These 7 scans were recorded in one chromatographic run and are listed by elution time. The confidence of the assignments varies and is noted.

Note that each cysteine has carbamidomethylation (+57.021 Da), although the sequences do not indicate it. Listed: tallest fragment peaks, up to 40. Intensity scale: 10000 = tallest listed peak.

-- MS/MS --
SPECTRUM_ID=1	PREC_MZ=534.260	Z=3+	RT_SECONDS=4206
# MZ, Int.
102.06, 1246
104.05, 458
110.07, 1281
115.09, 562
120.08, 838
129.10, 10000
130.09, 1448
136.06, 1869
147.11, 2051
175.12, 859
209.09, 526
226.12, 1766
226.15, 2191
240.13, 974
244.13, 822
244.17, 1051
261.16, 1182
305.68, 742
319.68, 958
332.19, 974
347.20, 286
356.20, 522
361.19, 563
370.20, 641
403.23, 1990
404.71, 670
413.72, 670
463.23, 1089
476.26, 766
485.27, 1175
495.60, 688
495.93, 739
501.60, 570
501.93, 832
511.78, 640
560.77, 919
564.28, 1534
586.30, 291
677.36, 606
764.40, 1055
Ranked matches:
1. KRHS[Phospho]FTSLTMANK (confidence 0.90)
2. KRHSFT[Phospho]SLTMANK (confidence 0.05)
The doubt is over which residue is modified.
Modifications: phosphorylation on S4 | Molecular formula: C65H110N21O22PS | Backbone bonds with an ion: 7 of 12 | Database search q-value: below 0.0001
Ions assigned (top candidate):
ion	m/z
Imm-M	104.05
Imm-H	110.07
Imm-F	120.08
y1-H2O	129.10
y1-NH3	130.09
y1	147.11
y2-NH3	244.13
y2	261.16
b5-H3PO4++	319.68
y3	332.19
b6-H3PO4++	370.20
b7-H3PO4++	413.72
y4	463.23
precursor-H3PO4+++	501.60
precursor-H3PO4+++ isotope	501.93
b9-H2O++	560.77
y5	564.28
b10-H3PO4++	586.30
y6	677.36
y7	764.40

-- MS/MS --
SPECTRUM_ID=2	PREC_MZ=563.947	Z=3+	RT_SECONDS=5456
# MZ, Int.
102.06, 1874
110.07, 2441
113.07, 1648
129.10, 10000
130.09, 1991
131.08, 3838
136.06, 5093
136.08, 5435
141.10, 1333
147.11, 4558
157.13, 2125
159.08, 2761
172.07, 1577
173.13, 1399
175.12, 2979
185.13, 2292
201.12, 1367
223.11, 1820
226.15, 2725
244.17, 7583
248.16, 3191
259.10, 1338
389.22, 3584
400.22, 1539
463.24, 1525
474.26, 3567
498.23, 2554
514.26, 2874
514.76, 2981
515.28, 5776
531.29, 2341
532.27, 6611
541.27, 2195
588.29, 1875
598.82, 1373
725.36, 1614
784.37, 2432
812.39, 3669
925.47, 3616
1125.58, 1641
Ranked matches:
1. ASGNYATVISHNPETK selected as M+1 (confidence 0.90)
Modifications: none | Molecular formula: C72H113N21O26 | Backbone bonds with an ion: 10 of 15
Ions assigned:
ion	m/z
Imm-E	102.06
Imm-H	110.07
y1-H2O	129.10
y1-NH3	130.09
a2	131.08
Imm-Y	136.08
y1	147.11
b2	159.08
y2	248.16
internal-SGN	259.10
y8++	463.24
y4	474.26
y5	588.29
y11++	598.82
y6	725.36
y7	812.39
y8	925.47
y10	1125.58

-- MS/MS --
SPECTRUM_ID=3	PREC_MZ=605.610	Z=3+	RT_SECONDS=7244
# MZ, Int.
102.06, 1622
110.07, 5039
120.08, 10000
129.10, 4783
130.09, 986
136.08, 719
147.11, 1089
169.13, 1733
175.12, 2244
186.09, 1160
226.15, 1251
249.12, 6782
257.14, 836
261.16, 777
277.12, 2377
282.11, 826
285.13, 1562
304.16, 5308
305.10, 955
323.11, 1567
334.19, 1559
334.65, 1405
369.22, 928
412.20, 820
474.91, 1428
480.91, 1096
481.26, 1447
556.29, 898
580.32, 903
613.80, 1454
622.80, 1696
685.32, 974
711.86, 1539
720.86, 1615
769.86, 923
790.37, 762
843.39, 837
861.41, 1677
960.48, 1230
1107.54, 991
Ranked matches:
1. FEPVHFVASS[Phospho]SKDER (confidence 0.35)
2. FEPVHFVASSS[Phospho]KDER (confidence 0.30)
3. FEPVHFVAS[Phospho]SSKDER (confidence 0.30)
The doubt is over which residue is modified.
Ions assigned (top candidate):
ion	m/z
Imm-E	102.06
Imm-H	110.07
Imm-F	120.08
y1	175.12
a2	249.12
internal-HF-CO	257.14
b2	277.12
internal-HF	285.13
y2	304.16
internal-PVH	334.19
internal-PVHF	481.26
internal-PVHFV	580.32
y11-H3PO4++	622.80
y13-H3PO4++	720.86
y13++	769.86
y7-H3PO4	790.37
y8-H3PO4	861.41
y9-H3PO4	960.48
y10-H3PO4	1107.54

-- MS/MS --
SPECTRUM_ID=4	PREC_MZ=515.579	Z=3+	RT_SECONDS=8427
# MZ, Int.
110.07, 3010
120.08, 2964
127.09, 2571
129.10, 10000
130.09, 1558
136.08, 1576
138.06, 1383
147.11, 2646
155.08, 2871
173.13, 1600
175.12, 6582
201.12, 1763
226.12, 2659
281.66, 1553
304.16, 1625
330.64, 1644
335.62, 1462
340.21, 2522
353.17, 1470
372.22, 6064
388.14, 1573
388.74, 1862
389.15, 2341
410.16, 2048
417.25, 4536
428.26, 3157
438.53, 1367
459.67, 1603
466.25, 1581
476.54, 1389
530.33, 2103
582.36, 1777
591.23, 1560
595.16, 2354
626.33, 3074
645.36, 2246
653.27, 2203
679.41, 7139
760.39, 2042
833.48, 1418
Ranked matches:
1. CSS[Phospho]PTVGPPPLPQK (confidence 0.65)
2. CS[Phospho]SPTVGPPPLPQK (confidence 0.25)
The doubt is over which residue is modified.
Ions assigned (top candidate):
ion	m/z
y1-H2O	129.10
y1-NH3	130.09
y1	147.11
y6++	340.21
y3	372.22
y7++	388.74
y8++	417.25
y5	582.36
b5-H2O	595.16
y6	679.41
y8	833.48

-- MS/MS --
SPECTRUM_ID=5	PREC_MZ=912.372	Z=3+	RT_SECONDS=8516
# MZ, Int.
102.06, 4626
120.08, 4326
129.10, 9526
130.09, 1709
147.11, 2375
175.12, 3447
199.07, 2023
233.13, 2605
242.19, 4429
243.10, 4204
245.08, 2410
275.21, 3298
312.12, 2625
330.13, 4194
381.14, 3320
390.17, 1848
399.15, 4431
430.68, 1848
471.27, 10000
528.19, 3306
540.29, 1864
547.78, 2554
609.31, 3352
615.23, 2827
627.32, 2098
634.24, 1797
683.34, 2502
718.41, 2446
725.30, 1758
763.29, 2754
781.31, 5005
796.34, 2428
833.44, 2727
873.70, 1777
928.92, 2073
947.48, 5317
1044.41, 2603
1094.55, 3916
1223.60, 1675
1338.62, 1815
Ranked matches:
1. KLSS[Phospho]SS[Phospho]EPYEEDEFNDDQSIKK (confidence 0.15)
2. KLS[Phospho]SSS[Phospho]EPYEEDEFNDDQSIKK (confidence 0.15)
3. KLSSS[Phospho]S[Phospho]EPYEEDEFNDDQSIKK (confidence 0.15)
4. KLS[Phospho]S[Phospho]SSEPYEEDEFNDDQSIKK (confidence 0.15)
The doubt is over which residue is modified.
Ions assigned (top candidate):
ion	m/z
Imm-E	102.06
Imm-F	120.08
y1-H2O	129.10
y1-NH3	130.09
y1	147.11
b2	242.19
y2	275.21
internal-EPY	390.17
y9++	547.78
internal-PYEED	634.24
y6	718.41
b7-H3PO4	781.31
y7	833.44
y15++	928.92
y8	947.48
y9	1094.55
y10	1223.60
y11	1338.62

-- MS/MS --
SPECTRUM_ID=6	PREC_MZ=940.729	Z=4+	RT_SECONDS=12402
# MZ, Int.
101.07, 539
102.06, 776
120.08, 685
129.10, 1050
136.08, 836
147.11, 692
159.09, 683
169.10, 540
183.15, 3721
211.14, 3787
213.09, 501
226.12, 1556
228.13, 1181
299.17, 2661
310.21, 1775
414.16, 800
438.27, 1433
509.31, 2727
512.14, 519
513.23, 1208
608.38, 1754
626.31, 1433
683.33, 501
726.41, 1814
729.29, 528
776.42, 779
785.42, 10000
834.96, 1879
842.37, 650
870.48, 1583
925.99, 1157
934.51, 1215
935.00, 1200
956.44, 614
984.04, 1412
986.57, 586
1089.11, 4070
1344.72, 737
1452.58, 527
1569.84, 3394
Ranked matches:
1. S[Phospho]ASGEVLGSWGGSGGTIPIVQAVPQGAETPRPLFQTK (confidence 0.60)
2. SAS[Phospho]GEVLGSWGGSGGTIPIVQAVPQGAETPRPLFQTK (confidence 0.30)
The doubt is over which residue is modified.
Ions assigned (top candidate):
ion	m/z
Imm-Q	101.07
Imm-E	102.06
Imm-F	120.08
y1-H2O	129.10
y1	147.11
Imm-W	159.09
internal-IP-CO	183.15
internal-IP	211.14
internal-PQ	226.12
internal-VQ	228.13
internal-VQA	299.17
internal-PIV	310.21
b5-H3PO4	414.16
internal-PIVQ	438.27
internal-PIVQA	509.31
b5	512.14
b6-H3PO4	513.23
internal-PIVQAV	608.38
b7-H3PO4	626.31
b8-H3PO4	683.33
y20+++	726.41
y14-H2O++	776.42
y14++	785.42
y15++	834.96
y16++	870.48
y17-NH3++	925.99
y17++	934.51
y18++	984.04
y20++	1089.11
y12	1344.72
b16-H2O	1452.58
y14	1569.84

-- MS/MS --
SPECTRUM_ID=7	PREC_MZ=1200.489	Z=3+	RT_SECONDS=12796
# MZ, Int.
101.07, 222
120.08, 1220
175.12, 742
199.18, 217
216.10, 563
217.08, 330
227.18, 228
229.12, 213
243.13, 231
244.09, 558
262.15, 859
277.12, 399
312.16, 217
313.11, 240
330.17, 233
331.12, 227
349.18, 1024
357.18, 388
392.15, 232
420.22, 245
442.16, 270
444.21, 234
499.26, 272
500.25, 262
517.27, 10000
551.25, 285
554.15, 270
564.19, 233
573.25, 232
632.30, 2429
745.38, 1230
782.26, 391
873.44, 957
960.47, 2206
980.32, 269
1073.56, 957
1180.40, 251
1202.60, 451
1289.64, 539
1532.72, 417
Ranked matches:
1. S[Phospho]PSSDLDT[Phospho]DAEGDDFELLDQSELSQLDPASSR (confidence 0.55)
2. SPS[Phospho]SDLDT[Phospho]DAEGDDFELLDQSELSQLDPASSR (confidence 0.20)
3. SPSS[Phospho]DLDT[Phospho]DAEGDDFELLDQSELSQLDPASSR (confidence 0.15)
The doubt is over which residue is modified.
Ions assigned (top candidate):
ion	m/z
Imm-Q	101.07
Imm-F	120.08
y1	175.12
internal-LL-CO	199.18
internal-QS	216.10
internal-SE	217.08
internal-LL	227.18
internal-DL	229.12
internal-EL	243.13
internal-DQ	244.09
y2	262.15
internal-FE	277.12
internal-SEL-H2O	312.16
internal-DQS-H2O	313.11
internal-SEL	330.17
internal-DQS	331.12
y3	349.18
internal-LDQ	357.18
internal-DFE	392.15
y4	420.22
internal-LDQS	444.21
y5-H2O	499.26
y5-NH3	500.25
y5	517.27
b5	554.15
y6	632.30
y7	745.38
b7	782.26
y8	873.44
y9	960.47
b9-H3PO4	980.32
y10	1073.56
b11-H3PO4	1180.40
y11	1202.60
y12	1289.64
y14	1532.72

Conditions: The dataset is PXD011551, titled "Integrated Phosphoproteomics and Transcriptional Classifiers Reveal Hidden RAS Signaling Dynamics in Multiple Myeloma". This one is from Homo sapiens. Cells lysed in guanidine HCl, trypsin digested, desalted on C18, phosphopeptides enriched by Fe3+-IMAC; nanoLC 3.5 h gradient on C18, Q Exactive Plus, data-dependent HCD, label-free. Experimental condition: health: multiple myeloma; strain: MM.1S; extract: phosphopeptide enrichment (Fe3+-IMAC). The proteins had been digested by trypsin. The mass spectrometer used was Q Exactive Plus, with HCD as the fragmentation method.